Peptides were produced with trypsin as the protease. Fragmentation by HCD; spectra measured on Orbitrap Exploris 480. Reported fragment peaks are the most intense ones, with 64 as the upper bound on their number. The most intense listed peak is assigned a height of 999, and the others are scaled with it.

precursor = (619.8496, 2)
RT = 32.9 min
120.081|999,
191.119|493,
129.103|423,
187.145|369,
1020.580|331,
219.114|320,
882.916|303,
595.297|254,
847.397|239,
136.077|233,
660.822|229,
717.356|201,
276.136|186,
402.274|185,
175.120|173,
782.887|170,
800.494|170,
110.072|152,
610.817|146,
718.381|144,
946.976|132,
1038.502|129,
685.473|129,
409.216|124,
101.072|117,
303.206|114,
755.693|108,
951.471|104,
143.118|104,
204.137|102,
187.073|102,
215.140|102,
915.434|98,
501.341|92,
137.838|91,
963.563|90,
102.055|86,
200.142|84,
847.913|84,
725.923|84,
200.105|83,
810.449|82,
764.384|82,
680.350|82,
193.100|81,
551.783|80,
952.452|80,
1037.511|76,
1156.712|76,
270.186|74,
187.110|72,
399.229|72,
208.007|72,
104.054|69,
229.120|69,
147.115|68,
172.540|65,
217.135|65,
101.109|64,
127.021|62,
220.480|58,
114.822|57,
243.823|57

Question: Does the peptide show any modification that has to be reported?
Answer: None.

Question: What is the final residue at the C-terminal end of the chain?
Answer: Lysine, symbol K.

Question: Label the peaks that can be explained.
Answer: y1 +K (147.115); y2 +G (204.137); y3 +V (303.206); y4 +V (402.274); y5 +V (501.341); y7 +AL (685.473); y8 +D (800.494); y9 +Y (963.563); y10 +G (1020.580); b2 +FA (219.114); b3 +G (276.136); y1-18 (129.103); y2-17 (187.110); a2 (191.119); internal DALV (399.229); Imm-K (101.109); Imm-F (120.081); Imm-Y (136.077)

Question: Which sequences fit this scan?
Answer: FAGYDALVVVGK
Confidence: 99%

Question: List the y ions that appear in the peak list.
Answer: y1, y2, y3, y4, y5, y7, y8, y9 and y10.

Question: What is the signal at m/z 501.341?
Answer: The peak at m/z 501.341 belongs to y5, i.e. the last 5 residues (VVVGK), charge 1+.

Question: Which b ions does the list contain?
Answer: b2 and b3.